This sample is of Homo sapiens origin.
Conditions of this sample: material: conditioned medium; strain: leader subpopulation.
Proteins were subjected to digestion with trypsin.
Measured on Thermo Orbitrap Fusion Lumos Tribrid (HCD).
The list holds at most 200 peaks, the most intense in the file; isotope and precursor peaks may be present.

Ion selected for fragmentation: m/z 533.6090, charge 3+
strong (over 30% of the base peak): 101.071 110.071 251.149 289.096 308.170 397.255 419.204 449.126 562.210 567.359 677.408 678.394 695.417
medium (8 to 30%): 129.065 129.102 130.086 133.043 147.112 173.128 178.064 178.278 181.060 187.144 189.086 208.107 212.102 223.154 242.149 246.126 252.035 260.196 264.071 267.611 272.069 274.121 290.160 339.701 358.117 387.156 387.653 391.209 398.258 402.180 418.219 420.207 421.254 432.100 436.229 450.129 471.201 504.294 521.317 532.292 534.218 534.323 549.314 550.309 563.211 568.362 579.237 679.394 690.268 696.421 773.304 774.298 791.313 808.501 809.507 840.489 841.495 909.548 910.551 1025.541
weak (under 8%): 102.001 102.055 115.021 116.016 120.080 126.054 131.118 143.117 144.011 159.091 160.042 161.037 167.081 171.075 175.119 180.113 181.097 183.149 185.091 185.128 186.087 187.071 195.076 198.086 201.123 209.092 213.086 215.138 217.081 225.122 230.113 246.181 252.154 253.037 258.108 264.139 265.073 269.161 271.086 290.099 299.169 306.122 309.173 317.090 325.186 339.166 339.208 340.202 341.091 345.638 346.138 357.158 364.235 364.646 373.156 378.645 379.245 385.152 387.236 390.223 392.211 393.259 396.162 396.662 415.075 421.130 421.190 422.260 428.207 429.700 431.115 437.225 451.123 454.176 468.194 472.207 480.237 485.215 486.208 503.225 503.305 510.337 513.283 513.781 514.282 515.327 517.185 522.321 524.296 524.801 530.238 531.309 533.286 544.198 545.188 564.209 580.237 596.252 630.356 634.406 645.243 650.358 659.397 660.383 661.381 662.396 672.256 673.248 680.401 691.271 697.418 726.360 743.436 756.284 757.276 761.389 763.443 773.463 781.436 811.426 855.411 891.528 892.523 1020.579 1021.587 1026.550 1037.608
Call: C[+57.0215]QC[+57.0215]LQTLQGIHLK
Est. probability: 99%
Mods: carbamidomethylation on C1 and carbamidomethylation on C3 | Precursor mass error: -1.1 ppm | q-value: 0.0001 | Residues the ladder does not order: C1-Q2
Interpreted peaks: 449.13 b3, 678.39 y6-NH3, 567.36 y5, 289.10 b2, 397.26 y3, 695.42 y6, 562.21 b4, 308.17 internal-GIH, 251.15 internal-IH, 110.07 imm H, 101.07 imm Q, 679.39 y6-NH3 M+1, 133.04 a1, 246.13 internal-C[+57.0215]L-CO, 808.50 y7, 129.10 y1-H2O, 147.11 y1, 450.13 b3 M+1, 187.14 internal-TL-CO, 909.55 y8, 690.27 b5, 223.15 internal-IH-CO, 260.20 y2, 568.36 y5 M+1, 272.07 b2-NH3, 421.25 internal-GIHL, 696.42 y6 M+1, 773.30 b6-H2O, 402.18 internal-QC[+57.0215]L, 436.23 internal-QGIH, 339.70 y6-NH3^2, 432.10 b3-NH3, 130.09 y1-NH3, 809.51 y7 M+1, 212.10 internal-QT-H2O, 563.21 b4 M+1, 910.55 y8 M+1, 534.22 a4, 274.12 internal-C[+57.0215]L, 791.31 b6, 398.26 y3 M+1, 242.15 internal-LQ, 299.17 internal-LQG, 510.34 y4, 545.19 b4-NH3, 421.13 a3, 680.40 y6-NH3 M+2, 1020.58 y9-NH3, 271.09 b2-H2O, 544.20 b4-H2O, 309.17 internal-GIH M+1, 564.21 b4 M+2, 252.15 internal-IH M+1, 431.12 b3-H2O, 422.26 internal-GIHL M+1, 691.27 b5 M+1, 215.14 internal-TL, 290.10 b2 M+1, 379.25 y3-H2O, 503.23 internal-C[+57.0215]LQT, 892.52 y8-NH3, 230.11 internal-QT, 672.26 b5-H2O, 1021.59 y9-NH3 M+1, 364.24 internal-IHL, 530.24 internal-QC[+57.0215]LQ, 1037.61 y9, 186.09 internal-QG, 340.20 y6-NH3^2 M+1, 697.42 y6 M+2